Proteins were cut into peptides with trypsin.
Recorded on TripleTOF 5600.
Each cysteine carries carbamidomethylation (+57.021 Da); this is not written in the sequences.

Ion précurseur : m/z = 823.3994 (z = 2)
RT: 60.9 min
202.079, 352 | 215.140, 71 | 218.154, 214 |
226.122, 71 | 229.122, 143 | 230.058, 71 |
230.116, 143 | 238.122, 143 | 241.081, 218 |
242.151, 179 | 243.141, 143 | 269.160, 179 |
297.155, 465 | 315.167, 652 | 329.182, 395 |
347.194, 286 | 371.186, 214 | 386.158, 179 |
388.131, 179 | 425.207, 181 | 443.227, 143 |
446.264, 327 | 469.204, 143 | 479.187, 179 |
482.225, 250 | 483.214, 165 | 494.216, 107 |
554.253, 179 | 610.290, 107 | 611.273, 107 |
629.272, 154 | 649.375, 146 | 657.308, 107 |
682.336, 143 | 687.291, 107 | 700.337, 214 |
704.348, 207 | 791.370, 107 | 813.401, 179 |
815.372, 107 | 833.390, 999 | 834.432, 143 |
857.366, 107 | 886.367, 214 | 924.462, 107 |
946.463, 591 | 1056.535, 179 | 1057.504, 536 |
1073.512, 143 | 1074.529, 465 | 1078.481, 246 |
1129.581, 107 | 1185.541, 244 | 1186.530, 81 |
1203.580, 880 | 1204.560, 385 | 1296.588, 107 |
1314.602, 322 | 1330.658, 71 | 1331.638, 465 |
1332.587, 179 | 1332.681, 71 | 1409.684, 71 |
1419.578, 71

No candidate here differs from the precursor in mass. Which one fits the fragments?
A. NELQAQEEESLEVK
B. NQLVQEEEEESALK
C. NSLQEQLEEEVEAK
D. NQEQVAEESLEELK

C fits best.

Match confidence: 0.99
Interpreted peaks: {"202.079": "b2", "218.154": "y2", "242.151": "int LQ", "297.155": "b3-H2O", "315.167": "b3", "329.182": "y3-H2O", "347.194": "y3", "425.207": "b4-H2O", "443.227": "b4", "446.264": "y4", "554.253": "b5-H2O", "657.308": "y11-H2O^2", "700.337": "b6", "704.348": "y6", "813.401": "b7", "815.372": "y7-H2O", "833.390": "y7", "946.463": "y8", "1056.535": "y9-H2O", "1057.504": "y9-NH3", "1074.529": "y9", "1186.530": "y10-NH3", "1203.580": "y10", "1314.602": "y11-NH3", "1331.638": "y11"}